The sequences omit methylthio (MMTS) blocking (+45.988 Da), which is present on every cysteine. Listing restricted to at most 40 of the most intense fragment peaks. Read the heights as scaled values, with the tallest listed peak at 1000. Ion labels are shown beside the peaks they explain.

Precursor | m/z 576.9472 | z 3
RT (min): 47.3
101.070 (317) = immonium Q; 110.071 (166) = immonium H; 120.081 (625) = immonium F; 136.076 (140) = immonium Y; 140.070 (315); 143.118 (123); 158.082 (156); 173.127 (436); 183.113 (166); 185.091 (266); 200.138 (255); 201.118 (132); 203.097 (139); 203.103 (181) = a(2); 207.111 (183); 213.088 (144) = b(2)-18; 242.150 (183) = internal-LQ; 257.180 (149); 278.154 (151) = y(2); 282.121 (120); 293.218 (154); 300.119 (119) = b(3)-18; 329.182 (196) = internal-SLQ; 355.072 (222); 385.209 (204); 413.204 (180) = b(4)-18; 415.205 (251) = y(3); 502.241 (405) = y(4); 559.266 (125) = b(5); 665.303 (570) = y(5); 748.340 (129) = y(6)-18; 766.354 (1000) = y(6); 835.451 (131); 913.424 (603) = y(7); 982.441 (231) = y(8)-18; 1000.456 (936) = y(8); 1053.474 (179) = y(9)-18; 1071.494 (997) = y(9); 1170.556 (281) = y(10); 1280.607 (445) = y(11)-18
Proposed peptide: ETSLQVASFTYSHMK (confident)
PTMs: none
Chemical formula: C76H117N19O25S
Monoisotopic mass: 1727.8189 Da
Mass error: +0.5 ppm
Share of listed intensity explained: 73%
Cleavages seen: 9 of 14
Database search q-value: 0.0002
Observed mass: 1727.820 Da

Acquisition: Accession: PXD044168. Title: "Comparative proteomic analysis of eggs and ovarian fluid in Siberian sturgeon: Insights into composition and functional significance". Taxon: Acipenser baerii. The protease here was trypsin. The spectra were recorded on Orbitrap Exploris 480.